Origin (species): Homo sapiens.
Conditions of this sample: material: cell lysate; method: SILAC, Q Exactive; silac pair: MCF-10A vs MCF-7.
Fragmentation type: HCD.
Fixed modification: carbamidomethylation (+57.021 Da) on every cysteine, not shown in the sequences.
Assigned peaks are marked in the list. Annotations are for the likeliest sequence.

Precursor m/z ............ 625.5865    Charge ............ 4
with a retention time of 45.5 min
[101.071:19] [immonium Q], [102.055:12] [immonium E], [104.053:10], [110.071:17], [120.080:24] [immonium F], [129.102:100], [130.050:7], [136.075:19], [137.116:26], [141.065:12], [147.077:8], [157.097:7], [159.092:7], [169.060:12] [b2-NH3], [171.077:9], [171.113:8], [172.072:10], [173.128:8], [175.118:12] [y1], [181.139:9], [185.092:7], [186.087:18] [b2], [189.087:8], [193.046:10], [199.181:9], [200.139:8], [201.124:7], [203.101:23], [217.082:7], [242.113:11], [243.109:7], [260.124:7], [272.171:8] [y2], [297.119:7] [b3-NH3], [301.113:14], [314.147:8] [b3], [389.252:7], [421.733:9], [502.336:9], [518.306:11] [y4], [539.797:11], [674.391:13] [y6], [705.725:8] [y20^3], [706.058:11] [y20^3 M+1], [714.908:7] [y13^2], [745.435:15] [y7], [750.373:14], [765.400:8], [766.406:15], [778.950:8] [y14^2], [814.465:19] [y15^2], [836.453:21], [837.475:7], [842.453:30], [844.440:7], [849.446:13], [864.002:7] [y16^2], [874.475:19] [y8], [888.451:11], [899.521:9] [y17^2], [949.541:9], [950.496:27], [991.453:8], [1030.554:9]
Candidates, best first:
1. ANQASETAVAKNQALKEAGVFVPR (prob. 99%)
Modified residues: none
Formula: C108H179N33O35
Monoisotopic mass: 2498.3241 Da
Matched intensity: 29%
Protein match: ATP-citrate synthase (ACLY, P53396)
Residues: 765-788
Species: Homo sapiens
Measured neutral mass: 2498.317 Da